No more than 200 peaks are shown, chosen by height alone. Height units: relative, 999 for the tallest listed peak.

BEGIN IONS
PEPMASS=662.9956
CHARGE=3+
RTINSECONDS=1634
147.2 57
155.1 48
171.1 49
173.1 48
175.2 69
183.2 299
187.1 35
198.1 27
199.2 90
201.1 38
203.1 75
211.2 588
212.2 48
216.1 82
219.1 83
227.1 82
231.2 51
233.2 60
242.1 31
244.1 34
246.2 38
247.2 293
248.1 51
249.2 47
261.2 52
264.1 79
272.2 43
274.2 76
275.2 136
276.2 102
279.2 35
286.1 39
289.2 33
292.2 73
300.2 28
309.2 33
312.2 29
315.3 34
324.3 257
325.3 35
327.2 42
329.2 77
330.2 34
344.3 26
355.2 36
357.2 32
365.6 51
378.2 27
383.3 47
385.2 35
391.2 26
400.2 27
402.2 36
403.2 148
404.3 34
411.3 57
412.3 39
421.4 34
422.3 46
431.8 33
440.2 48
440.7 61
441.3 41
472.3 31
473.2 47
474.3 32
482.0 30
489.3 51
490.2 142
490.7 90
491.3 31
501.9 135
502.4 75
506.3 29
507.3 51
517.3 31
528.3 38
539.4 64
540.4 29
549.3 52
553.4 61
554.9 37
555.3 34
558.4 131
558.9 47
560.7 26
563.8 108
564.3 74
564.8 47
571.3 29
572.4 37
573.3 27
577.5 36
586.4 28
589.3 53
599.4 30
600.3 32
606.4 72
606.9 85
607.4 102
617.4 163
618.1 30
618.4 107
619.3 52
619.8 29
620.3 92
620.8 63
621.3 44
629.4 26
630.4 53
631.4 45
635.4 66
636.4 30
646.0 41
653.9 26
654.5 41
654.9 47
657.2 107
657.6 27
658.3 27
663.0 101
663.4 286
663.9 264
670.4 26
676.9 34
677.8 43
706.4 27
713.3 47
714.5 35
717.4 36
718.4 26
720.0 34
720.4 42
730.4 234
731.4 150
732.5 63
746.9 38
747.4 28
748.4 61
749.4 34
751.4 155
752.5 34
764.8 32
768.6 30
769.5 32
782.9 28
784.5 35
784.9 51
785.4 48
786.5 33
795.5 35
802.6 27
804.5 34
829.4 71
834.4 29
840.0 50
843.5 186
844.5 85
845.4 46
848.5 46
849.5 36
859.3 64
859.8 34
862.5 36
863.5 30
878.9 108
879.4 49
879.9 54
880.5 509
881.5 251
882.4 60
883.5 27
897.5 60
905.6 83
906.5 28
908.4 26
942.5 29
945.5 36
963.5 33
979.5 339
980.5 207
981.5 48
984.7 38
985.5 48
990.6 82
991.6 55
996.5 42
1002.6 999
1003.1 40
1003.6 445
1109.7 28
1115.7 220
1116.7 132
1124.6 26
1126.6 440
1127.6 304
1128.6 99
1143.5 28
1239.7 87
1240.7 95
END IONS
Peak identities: 175.2 [y1] | 274.2 [y2] | 411.3 [y3] | 539.4 [y4] | 897.5 [y7] | 996.5 [y8] | 275.2 [b2] | 403.2 [b3] | 490.2 [b4] | 751.4 [y6-NH3] | 880.5 [y7-NH3] | 979.5 [y8-NH3] | 1126.6 [y9-NH3] | 1239.7 [y10-NH3] | 247.2 [a2] | 657.2 [precursor-H2O³⁺] | 404.3 [b3 isotope] | 540.4 [y4 isotope] | 752.5 [y6-NH3 isotope] | 881.5 [y7-NH3 isotope] | 980.5 [y8-NH3 isotope] | 1127.6 [y9-NH3 isotope]
Likeliest peptide: [-17.0265]-QYQSQLLFVENDQHVR
ID confidence: secure
Mass error: +2.7 ppm
Backbone bonds with an ion: 9 of 15
Precursor neutral mass: 1985.965 Da

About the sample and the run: Sample from Nitrosopumilus maritimus SCM1. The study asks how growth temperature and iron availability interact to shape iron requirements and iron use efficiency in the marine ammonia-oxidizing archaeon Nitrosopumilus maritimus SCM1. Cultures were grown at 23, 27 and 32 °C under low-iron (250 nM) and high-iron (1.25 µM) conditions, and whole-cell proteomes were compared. Sample conditions: strain: SCM1; material: whole cells; medium: trace metal clean medium with 1 mM ammonia. The protease used was trypsin. Acquired on Orbitrap Fusion. Fragment masses are of low resolution, good to about 0.5 m/z.